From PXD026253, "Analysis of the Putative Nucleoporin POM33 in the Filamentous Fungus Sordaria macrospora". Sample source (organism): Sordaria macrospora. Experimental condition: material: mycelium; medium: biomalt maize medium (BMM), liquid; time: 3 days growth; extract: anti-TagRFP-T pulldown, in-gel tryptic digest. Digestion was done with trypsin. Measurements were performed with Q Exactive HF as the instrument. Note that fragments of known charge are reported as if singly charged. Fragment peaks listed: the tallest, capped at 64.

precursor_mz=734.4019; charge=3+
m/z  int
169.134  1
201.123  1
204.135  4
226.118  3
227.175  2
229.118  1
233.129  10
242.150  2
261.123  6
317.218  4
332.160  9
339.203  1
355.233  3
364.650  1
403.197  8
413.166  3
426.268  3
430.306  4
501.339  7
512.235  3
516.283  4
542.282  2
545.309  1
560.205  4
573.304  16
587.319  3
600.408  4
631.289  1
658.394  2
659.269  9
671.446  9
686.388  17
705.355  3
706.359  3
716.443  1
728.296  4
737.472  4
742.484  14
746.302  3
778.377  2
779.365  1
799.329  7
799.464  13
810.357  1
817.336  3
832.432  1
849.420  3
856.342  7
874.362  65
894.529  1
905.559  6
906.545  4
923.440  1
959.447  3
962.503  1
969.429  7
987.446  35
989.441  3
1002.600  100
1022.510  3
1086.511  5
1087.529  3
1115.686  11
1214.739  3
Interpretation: M[+15.9949]PEADVSAGLVLPYAAVALLGK
Estimated confidence: 0.99
PTMs: oxidation on M1
Elemental formula: C100H165N23O30S
Theoretical neutral mass: 2200.1813 Da
Matched intensity: 80%
Bond coverage: 15 of 21
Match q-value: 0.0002
Species: Sordaria macrospora
Order not shown by the fragments: M1-D5, P13-Y14, G21-K22
Peak assignments: y2 = 204.135, int. LL = 227.175, int. PY-28 = 233.129, int. AGL = 242.150, int. PY = 261.123, y3 = 317.218, int. PYA = 332.160, int. AVAL = 355.233, int. PYAA = 403.197, int. PEAD = 413.166, y4 = 430.306, y5 = 501.339, int. PEADV = 512.235, b5 = 560.205, int. PYAAVA = 573.304, y6 = 600.408, b6 = 659.269, y7 = 671.446, b7-18 = 728.296, y8 = 742.484, b7 = 746.302, b8-18 = 799.329, b8 = 817.336, b9-18 = 856.342, b9 = 874.362, a10 = 959.447, b10-18 = 969.429, b10 = 987.446, y10 = 1002.600, b11-64 = 1022.510, b11 = 1086.511, y11 = 1115.686, y12 = 1214.739